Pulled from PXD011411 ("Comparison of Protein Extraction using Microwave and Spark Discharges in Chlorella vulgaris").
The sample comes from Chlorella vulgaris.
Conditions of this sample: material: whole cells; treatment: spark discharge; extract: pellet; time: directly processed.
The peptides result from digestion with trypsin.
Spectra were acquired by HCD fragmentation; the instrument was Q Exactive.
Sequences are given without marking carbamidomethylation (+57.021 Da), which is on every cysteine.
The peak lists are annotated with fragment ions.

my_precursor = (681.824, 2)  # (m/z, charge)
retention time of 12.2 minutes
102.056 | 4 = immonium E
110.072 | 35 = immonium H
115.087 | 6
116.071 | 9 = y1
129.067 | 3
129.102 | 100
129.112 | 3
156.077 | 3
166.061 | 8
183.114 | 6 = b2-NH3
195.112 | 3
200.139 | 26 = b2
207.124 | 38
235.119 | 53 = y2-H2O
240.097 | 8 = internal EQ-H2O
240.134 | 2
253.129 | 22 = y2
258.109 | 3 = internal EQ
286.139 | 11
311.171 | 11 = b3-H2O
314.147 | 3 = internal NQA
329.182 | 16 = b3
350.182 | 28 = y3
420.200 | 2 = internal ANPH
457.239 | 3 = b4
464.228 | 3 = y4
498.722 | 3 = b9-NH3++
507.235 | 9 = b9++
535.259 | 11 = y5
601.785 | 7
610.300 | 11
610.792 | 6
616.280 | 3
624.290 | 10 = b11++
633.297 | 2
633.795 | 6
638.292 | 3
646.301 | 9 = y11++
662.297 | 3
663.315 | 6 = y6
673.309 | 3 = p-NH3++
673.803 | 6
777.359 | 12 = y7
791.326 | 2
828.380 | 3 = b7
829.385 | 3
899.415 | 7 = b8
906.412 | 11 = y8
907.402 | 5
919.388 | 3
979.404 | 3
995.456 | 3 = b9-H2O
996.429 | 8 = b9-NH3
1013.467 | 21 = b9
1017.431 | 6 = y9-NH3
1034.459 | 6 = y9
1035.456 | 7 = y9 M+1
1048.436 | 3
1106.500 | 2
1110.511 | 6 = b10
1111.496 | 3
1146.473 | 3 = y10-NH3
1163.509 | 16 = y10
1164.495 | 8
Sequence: AKEQENQANPHP (firm, 99%)
Modifications: none | Chemical formula: C56H87N19O21 | Monoisotopic mass: 1361.6324 Da | Explained intensity: 60% | Backbone bonds with an ion: 11 of 11 | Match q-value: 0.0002 | Source protein: Uncharacterized protein (D9Q98_002316, A0A9D4TW54) | Residues: 90-101 | Observed mass: 1361.633 Da | Residues whose order the peaks leave open: none